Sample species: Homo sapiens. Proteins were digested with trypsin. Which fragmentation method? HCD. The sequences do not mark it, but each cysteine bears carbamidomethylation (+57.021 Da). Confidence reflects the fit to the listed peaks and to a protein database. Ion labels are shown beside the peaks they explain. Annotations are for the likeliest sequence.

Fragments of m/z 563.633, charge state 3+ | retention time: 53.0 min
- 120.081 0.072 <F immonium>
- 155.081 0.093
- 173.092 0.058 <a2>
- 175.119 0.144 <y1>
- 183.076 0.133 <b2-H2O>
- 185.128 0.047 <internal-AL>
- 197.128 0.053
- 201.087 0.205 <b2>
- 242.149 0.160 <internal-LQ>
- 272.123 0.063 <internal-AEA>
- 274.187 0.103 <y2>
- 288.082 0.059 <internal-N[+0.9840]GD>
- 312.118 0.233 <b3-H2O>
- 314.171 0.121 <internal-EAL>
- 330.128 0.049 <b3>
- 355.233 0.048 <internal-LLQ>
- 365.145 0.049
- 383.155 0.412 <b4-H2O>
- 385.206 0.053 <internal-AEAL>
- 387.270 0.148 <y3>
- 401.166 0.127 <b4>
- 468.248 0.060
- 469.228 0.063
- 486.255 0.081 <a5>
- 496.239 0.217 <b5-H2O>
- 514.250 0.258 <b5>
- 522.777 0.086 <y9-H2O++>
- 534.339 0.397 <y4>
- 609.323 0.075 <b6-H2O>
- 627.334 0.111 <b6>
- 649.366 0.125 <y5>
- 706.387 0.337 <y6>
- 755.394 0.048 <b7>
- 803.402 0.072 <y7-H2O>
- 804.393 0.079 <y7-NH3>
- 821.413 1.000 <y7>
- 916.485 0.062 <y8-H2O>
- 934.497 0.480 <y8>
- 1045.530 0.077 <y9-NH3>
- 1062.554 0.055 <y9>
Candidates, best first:
  EAEALLQLN[+0.9840]GDFLVR (prob. 99%)
Mods: deamidation on N9
Formula: C75H121N19O25
Theoretical neutral mass: 1687.8781 Da
Matched intensity: 95%
Bonds covered: 13 of 14
Source protein: SHC-transforming protein 1 (SHC1, P29353)
Position in protein: 497-511
Neutral mass: 1687.877 Da
Residues the ladder does not order: E1-A2